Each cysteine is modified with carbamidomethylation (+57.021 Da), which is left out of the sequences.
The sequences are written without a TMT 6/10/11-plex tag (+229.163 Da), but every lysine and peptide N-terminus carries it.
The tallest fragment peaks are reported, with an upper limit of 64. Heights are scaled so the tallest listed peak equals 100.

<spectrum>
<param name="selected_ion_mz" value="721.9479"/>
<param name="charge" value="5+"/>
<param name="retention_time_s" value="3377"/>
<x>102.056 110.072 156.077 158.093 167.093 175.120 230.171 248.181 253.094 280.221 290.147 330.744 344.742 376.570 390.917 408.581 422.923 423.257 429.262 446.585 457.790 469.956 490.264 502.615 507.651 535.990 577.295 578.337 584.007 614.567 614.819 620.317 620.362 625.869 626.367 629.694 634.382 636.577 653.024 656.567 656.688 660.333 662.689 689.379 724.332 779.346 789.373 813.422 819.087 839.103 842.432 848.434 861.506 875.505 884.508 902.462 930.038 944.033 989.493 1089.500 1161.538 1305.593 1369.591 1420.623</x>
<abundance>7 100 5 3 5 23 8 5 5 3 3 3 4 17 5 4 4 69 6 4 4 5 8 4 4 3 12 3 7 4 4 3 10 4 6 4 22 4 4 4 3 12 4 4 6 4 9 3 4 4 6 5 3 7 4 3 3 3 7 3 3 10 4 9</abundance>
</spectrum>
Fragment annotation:
- 175.12: y1 +R
- 290.15: y2 +D
- 490.26: y4 +SL
- 577.30: y5 +S
- 724.33: y6 +M[Oxidation]
- 1369.59: y13
- 344.74: b2^2 +KT
- 457.79: b4^2 +PE
- 376.57: b6^3 +GR
- 158.09: y1-NH3
- 660.33: y6-CH4SO
- 789.37: y7-CH4SO
- 902.46: y8-CH4SO
- 989.49: y9-CH4SO
- 1161.54: y11-CH4SO
- 1305.59: y13-CH4SO
- 1420.62: y14-CH4SO
- 634.38: b8-H3PO4^2
- 875.51: b14-H3PO4^2
- 944.03: b15-H3PO4^2
- 253.09: int. HD
- 102.06: E immonium
- 110.07: H immonium
- 230.17: tag ion
Best hit: KTPEGRAS[Phospho]PALGSGHHDGSGDSLEM[Oxidation]SSLDR
How sure: very likely
Molecular formula: C139[13C]8H240N43[15N]2O56PS
Backbone bonds with an ion: 9 of 29

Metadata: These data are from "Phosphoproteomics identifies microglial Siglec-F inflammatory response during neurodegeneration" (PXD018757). Sampled organism(s): Mus musculus. Protease used: trypsin. The spectra were recorded with HCD fragmentation.